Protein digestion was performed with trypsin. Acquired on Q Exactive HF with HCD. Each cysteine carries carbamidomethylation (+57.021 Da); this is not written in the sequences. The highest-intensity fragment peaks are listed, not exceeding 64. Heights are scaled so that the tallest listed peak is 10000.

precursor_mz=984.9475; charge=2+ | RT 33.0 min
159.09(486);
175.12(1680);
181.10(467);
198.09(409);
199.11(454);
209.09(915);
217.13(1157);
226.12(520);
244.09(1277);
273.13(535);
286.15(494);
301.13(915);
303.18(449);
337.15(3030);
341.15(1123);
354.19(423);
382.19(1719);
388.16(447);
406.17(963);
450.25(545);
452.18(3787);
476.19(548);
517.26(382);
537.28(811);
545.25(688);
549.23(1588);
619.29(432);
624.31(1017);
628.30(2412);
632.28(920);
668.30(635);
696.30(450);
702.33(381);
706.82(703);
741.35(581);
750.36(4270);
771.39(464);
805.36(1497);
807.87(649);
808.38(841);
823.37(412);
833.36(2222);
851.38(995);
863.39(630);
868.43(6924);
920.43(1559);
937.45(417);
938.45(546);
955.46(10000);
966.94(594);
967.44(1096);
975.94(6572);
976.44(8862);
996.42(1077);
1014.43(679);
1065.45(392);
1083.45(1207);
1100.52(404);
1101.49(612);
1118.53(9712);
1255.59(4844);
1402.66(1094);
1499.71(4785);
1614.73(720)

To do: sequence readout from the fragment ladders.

Precursor record: m/z 984.9475 | charge 2+ | neutral mass 1967.880 Da.

y series, read from the C-terminus, beginning at water plus a proton (19.018):
y1 175.12: +156.10 = R
y2 303.18: +128.06 = Q
y3 450.25: +147.07 = F
y4 537.28: +87.03 = S
y5 624.31: +87.03 = S
y6 771.39: +147.08 = F
y7 868.43: +97.04 = P
y8 955.46: +87.03 = S
y9 1118.53: +163.07 = Y
y10 1255.59: +137.06 = H
y11 1402.66: +147.07 = F
y12 1499.71: +97.05 = P
y13 1614.73: +115.02 = D
The gap from the last y ion to the whole peptide (MH+) is 354.16, which corresponds to an open gap

Putting the steps together: [gap 354.16]DPFHYSPFSSFQR. This is not a full sequence.

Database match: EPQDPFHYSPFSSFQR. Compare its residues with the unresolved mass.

Gap 354.16 -> EPQ (354.154)
Calculated mass 1967.880 Da; observed 1967.880 Da.

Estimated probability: 99%
Matched peaks: y1 (175.12) | a2 (199.11) | b2-H2O (209.09) | PQ internal (226.12) | QD internal (244.09) | HY-CO internal (273.13) | y2-NH3 (286.15) | HY internal (301.13) | y2 (303.18) | b3-H2O (337.15) | PQD internal (341.15) | PFH internal (382.19) | HYS internal (388.16) | y3 (450.25) | b4-H2O (452.18) | y4 (537.28) | PFHY internal (545.25) | b5-H2O (549.23) | y10-H2O++ (619.29) | y5 (624.31) | y10++ (628.30) | PFHYS internal (632.28) | b6-H2O (696.30) | y12-H2O++ (741.35) | y12++ (750.36) | y6 (771.39) | y13++ (807.87) | y13++ 13C (808.38) | b7-H2O (833.36) | y14-NH3++ (863.39) | y7 (868.43) | y15++ (920.43) | y8-H2O (937.45) | y8-NH3 (938.45) | y8 (955.46) | prec-H2O++ (975.94) | prec-NH3++ (976.44) | b8-H2O (996.42) | b8 (1014.43) | b9-H2O (1083.45) | y9-H2O (1100.52) | y9-NH3 (1101.49) | y9 (1118.53) | y10 (1255.59) | y11 (1402.66) | y12 (1499.71) | y13 (1614.73)